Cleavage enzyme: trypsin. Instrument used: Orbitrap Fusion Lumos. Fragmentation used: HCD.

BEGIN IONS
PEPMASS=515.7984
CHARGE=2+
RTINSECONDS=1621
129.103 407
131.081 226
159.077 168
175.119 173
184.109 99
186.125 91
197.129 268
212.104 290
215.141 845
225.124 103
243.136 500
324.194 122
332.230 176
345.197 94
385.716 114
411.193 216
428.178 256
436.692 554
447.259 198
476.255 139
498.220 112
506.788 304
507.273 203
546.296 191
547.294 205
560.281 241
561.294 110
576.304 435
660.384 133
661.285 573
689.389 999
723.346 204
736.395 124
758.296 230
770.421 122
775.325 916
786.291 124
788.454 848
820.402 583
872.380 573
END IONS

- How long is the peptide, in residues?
  9 residues long.

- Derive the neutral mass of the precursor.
  By the relation M = (m/z − 1.00728) × 2, M is 1029.582 Da.

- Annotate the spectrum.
  129.103 is y1-H2O, 186.125 is int. GK, 215.141 is a2, 225.124 is b2-H2O, 243.136 is b2, 324.194 is b3-H2O, 332.230 is y3, 345.197 is y6 2+, 447.259 is y4, 506.788 is p-H2O 2+, 576.304 is y5, 689.389 is y6, 788.454 is y7

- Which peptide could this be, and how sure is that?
  #1 ELVLEDGKK [firm, 99%]

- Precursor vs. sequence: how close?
  m/z (calc) = 515.7926; error = +11.3 ppm.